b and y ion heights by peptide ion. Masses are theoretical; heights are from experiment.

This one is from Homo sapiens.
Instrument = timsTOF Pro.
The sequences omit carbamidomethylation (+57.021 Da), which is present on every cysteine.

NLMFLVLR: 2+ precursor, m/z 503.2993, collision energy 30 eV
[228.134, 238] b2+,
[288.203, 152] y2+,
[359.175, 117] b3+,
[387.271, 459] y3+,
[500.355, 193] y4+,
[506.243, 108] b4+,
[647.424, 495] y5+,
[778.464, 1000] y6+,
[891.548, 117] y7+

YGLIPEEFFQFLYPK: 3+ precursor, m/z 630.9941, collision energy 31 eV
[221.092, 717] b2+,
[334.176, 775] b3+,
[407.229, 638] y3+,
[447.260, 783] b4+,
[520.313, 993] y4+,
[667.381, 623] y5+,
[722.861, 1000] y11++,
[795.440, 486] y6+,
[802.398, 203] b7+,
[1224.594, 326] b10+

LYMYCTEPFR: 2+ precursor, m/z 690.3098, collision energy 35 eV
[277.155, 1000] b2+,
[408.195, 374] b3+,
[419.240, 424] y3+,
[548.283, 348] y4+,
[649.330, 424] y5+,
[809.361, 607] y6+,
[972.424, 601] y7+,
[1103.465, 722] y8+

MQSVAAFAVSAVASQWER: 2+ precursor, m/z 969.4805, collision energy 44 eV
[260.106, 54] b2+,
[347.138, 1000] b3+,
[446.207, 366] b4+,
[490.241, 551] y3+,
[517.244, 263] b5+,
[588.281, 678] b6+,
[618.299, 298] y4+,
[705.331, 283] y5+,
[735.349, 385] b7+,
[776.369, 419] y6+,
[806.387, 390] b8+,
[875.437, 356] y7+,
[905.455, 195] b9+,
[946.474, 429] y8+,
[992.487, 375] b10+,
[1033.506, 415] y9+,
[1063.524, 332] b11+,
[1132.575, 249] y10+,
[1162.593, 312] b12+,
[1203.612, 366] y11+,
[1233.630, 107] b13+,
[1350.680, 371] y12+,
[1421.717, 137] y13+,
[1492.754, 317] y14+

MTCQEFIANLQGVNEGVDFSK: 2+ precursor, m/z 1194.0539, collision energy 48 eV
[496.240, 1000] y4+,
[650.227, 511] b5+,
[781.373, 407] y7+,
[797.296, 474] b6+,
[895.416, 689] y8+,
[910.380, 578] b7+,
[981.417, 296] b8+,
[1051.505, 407] y10+,
[1179.564, 652] y11+,
[1208.544, 170] b10+,
[1393.624, 622] b12+,
[1406.691, 822] y13+,
[1492.692, 474] b13+

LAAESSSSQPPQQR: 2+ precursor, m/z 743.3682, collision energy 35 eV
[528.289, 368] y4+,
[625.342, 1000] y5+,
[733.336, 283] b8+,
[753.400, 283] y6+,
[840.432, 330] y7+,
[861.395, 434] b9+,
[927.464, 439] y8+,
[1014.496, 486] y9+,
[1101.528, 547] y10+,
[1230.571, 222] y11+,
[1301.608, 151] y12+

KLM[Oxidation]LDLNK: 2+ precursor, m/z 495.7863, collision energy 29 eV
[374.240, 1000] y3+,
[389.222, 555] b3+,
[489.267, 745] y4+,
[602.351, 153] y5+,
[617.333, 511] b5+,
[730.417, 555] b6+,
[749.386, 643] y6+,
[844.460, 343] b7+,
[862.470, 489] y7+

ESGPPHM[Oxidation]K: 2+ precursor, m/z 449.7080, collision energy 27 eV
[431.207, 454] y3+,
[528.260, 370] y4+,
[625.313, 322] y5+,
[682.334, 1000] y6+,
[769.366, 238] y7+

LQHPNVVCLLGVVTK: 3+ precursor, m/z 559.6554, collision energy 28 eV
[379.209, 308] b3+,
[503.319, 498] y5+,
[590.305, 199] b5+,
[616.403, 313] y6+,
[689.373, 228] b6+,
[729.487, 256] y7+,
[788.441, 446] b7+,
[889.518, 270] y8+,
[948.472, 1000] b8+